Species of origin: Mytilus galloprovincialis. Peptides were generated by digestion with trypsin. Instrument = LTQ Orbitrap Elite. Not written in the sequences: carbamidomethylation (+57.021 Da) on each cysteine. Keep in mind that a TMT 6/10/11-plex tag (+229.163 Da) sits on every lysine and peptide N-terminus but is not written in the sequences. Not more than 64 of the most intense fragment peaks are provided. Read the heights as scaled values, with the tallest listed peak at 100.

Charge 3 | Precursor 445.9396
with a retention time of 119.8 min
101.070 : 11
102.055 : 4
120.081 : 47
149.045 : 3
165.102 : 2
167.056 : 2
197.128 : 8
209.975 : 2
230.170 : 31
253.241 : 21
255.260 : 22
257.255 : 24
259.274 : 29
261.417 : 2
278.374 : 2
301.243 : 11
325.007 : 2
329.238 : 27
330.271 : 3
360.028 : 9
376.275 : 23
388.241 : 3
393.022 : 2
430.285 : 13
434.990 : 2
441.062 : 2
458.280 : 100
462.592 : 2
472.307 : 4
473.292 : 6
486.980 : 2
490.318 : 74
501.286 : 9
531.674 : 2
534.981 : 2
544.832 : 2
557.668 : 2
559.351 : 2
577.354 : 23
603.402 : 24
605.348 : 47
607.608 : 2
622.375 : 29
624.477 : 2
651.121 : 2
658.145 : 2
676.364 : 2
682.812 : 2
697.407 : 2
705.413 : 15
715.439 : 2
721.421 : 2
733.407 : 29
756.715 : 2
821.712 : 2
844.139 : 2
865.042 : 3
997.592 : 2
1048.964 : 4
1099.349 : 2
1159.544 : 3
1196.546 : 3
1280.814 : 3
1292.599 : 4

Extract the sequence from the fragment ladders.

The precursor is at m/z 445.9396, its charge is 3+, and its neutral mass is 1334.797 Da.

y-ion ladder, read starting at the C-terminus, from H2O plus a proton (19.018):
y1 376.275: +357.257 = K(+229.16)
y2 490.318: +114.043 = N
y3 603.402: +113.084 = L/I
What remains between the final y ion and the whole peptide (MH+)? 732.40 = unidentified residues

b series (read from the N-terminus; start 1.007, a proton):
b1 329.238: +328.231 = V with the terminal +229.16
b2 458.280: +129.042 = E
b3 605.348: +147.068 = F
b4 733.407: +128.059 = Q
What is left from the last b ion to MH+ less water: 584.39 = unidentified residues

The matched peptide reads VEFQINK and has a calculated mass of 1334.796 Da. Telling L from I takes more than these masses.

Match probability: 0.98
Annotation: 458.280 is b2, 490.318 is y2, 605.348 is b3, 120.081 is imm(F), 230.170 is cleaved tag, 733.407 is b4, 329.238 is b1, 603.402 is y3, 376.275 is y1, 577.354 is a3, 705.413 is a4, 430.285 is a2, 301.243 is a1, 101.070 is imm(Q), 473.292 is y2-NH3, 102.055 is imm(E), 472.307 is y2-H2O